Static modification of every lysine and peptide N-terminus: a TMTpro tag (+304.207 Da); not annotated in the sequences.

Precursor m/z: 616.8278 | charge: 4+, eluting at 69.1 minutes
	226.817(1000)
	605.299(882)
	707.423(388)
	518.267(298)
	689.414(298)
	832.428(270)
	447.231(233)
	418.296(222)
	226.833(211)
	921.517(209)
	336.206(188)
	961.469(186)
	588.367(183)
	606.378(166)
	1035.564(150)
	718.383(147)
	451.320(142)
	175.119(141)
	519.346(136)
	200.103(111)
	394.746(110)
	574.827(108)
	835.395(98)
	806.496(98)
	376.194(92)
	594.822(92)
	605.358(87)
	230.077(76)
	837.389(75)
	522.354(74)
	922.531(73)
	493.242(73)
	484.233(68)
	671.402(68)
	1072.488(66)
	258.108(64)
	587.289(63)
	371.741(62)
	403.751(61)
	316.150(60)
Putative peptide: LTSTVDNLGVAQENLSAANSR
Assignment confidence: firm
Mods: only the fixed ones | Monoisotopic mass: 2463.2890 Da | Precursor error: -2.8 ppm | Intensity explained: 63% | Bonds covered: 15 of 20 | Measured neutral mass: 2463.282 Da
What each peak is: 605.299 y(6) | 707.423 b(4) | 518.267 y(5) | 689.414 b(4)-H2O | 832.428 y(8) | 447.231 y(4) | 418.296 b(1) | 921.517 b(6) | 961.469 y(9) | 588.367 b(3)-H2O | 606.378 b(3) | 1035.564 b(7) | 718.383 y(7) | 175.119 y(1) | 519.346 b(2) | 200.103 AQ internal | 806.496 b(5) | 376.194 y(3) | 230.077 DN internal | 258.108 QE internal | 587.289 y(6)-H2O | 316.150 TVD internal

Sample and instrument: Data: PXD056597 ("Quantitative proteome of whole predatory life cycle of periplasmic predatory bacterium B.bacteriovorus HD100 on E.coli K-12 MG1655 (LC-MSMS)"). The sample comes from Bdellovibrio bacteriovorus HD100. Sample conditions: strain: HD100 and K-12 MG1655; material: cell pellet; genotype: wild type; medium: Ca/HEPES buffer. Digestion enzyme: trypsin. The instrument was Orbitrap Fusion Lumos.